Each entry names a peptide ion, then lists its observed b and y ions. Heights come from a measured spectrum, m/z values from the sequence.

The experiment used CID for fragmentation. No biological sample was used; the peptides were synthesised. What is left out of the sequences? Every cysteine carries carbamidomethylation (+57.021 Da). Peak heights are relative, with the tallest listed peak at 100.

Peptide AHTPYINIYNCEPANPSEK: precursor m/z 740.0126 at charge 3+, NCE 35
- (209.10 1) [b(2)+]
- (276.16 3) [y(2)+]
- (310.15 4) [b(3)+]
- (323.16 1) [y(6)++]
- (342.18 3) [b(6)++]
- (363.19 7) [y(3)+]
- (371.69 21) [y(7)++]
- (399.20 4) [b(7)++]
- (407.20 1) [b(4)+]
- (436.21 3) [y(8)++]
- (455.74 12) [b(8)++]
- (460.24 68) [y(4)+]
- (516.23 16) [y(9)++]
- (537.27 15) [b(9)++]
- (570.27 7) [b(5)+]
- (573.25 18) [y(10)++]
- (574.28 17) [y(5)+]
- (594.30 22) [b(10)++]
- (645.32 12) [y(6)+]
- (654.78 16) [y(11)++]
- (674.31 37) [b(11)++]
- (683.35 19) [b(6)+]
- (711.32 11) [y(12)++]
- (742.37 1) [y(7)+]
- (768.34 11) [y(13)++]
- (787.36 4) [b(13)++]
- (797.39 14) [b(7)+]
- (822.88 11) [b(14)++]
- (824.89 4) [y(14)++]
- (871.42 60) [y(8)+]
- (879.90 100) [b(15)++]
- (906.42 4) [y(15)++]
- (910.48 33) [b(8)+]
- (928.43 4) [b(16)++]
- (971.94 9) [b(17)++]
- (1005.47 7) [y(17)++]
- (1031.45 24) [y(9)+]
- (1036.46 25) [b(18)++]
- (1073.54 18) [b(9)+]
- (1145.49 21) [y(10)+]
- (1187.58 10) [b(10)+]
- (1308.55 6) [y(11)+]
- (1347.61 2) [b(11)+]
- (1421.64 1) [y(12)+]
- (1476.66 9) [b(12)+]
- (1942.88 1) [b(17)+]

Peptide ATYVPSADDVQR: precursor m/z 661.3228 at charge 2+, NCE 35
- (303.18 1) [y(2)+]
- (336.16 10) [b(3)+]
- (352.17 1) [y(6)++]
- (402.25 1) [y(3)+]
- (435.22 27) [b(4)+]
- (444.21 10) [y(8)++]
- (493.75 4) [y(9)++]
- (517.27 1) [y(4)+]
- (532.28 1) [b(5)+]
- (575.28 3) [y(10)++]
- (619.31 1) [b(6)+]
- (625.80 1) [y(11)++]
- (632.30 2) [y(5)+]
- (690.35 1) [b(7)+]
- (703.34 1) [y(6)+]
- (790.37 2) [y(7)+]
- (805.37 1) [b(8)+]
- (887.42 100) [y(8)+]
- (920.40 1) [b(9)+]
- (986.49 4) [y(9)+]
- (1019.47 1) [b(10)+]
- (1147.53 1) [b(11)+]
- (1149.55 1) [y(10)+]

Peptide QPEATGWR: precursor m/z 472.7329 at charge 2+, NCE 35
- (175.12 19) [y(1)+]
- (226.12 2) [b(2)+]
- (260.14 3) [y(4)++]
- (355.16 1) [b(3)+]
- (360.18 12) [y(6)++]
- (361.20 9) [y(2)+]
- (418.22 100) [y(3)+]
- (426.20 2) [b(4)+]
- (519.27 54) [y(4)+]
- (527.25 3) [b(5)+]
- (584.27 1) [b(6)+]
- (590.30 13) [y(5)+]
- (719.35 6) [y(6)+]
- (770.35 1) [b(7)+]
- (816.40 1) [y(7)+]